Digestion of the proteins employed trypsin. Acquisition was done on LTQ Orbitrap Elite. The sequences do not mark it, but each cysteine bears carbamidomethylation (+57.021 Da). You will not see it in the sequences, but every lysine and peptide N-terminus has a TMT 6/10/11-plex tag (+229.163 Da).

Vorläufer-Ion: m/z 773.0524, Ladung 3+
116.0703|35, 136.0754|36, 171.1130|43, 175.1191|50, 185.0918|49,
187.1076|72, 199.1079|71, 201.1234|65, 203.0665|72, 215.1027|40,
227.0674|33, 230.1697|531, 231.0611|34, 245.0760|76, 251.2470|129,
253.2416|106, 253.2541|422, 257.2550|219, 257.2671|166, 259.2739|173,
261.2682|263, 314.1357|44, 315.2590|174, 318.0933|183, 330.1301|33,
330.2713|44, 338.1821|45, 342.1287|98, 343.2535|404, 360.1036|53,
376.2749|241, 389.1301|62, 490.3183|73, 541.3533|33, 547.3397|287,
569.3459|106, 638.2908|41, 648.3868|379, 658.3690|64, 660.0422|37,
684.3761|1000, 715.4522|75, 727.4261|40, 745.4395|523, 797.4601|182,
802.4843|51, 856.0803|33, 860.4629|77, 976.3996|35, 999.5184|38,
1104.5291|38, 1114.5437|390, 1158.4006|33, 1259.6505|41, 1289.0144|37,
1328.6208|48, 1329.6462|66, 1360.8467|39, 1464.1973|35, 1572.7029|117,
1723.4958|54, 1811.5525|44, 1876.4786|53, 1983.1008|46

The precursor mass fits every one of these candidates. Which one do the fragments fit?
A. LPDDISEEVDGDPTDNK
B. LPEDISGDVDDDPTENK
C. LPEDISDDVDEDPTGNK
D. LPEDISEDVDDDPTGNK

Answer: C
Series b and y, matched ions: 4 for A, 6 for B, 14 for C and 11 for D.

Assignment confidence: 99%
Ion assignments: internal PT-CO (171.1130); internal DV-CO (187.1076); internal PT (199.1079); internal IS (201.1234); internal SD (203.0665); internal DV (215.1027); internal ED-H2O (227.0674); tag ion (230.1697); internal DD (231.0611); internal ED (245.0760); internal DPT (314.1357); a1 (315.2590); internal SDD (318.0933); internal DDV (330.1301); internal PED (342.1287); b1 (343.2535); internal DED (360.1036); y1 (376.2749); y2 (490.3183); a3 (541.3533); y3 (547.3397); b3 (569.3459); y4 (648.3868); b4 (684.3761); y5-H2O (727.4261); y5 (745.4395); b5 (797.4601); y6 (860.4629); b7 (999.5184); y8 (1104.5291); b8 (1114.5437); b12 (1572.7029)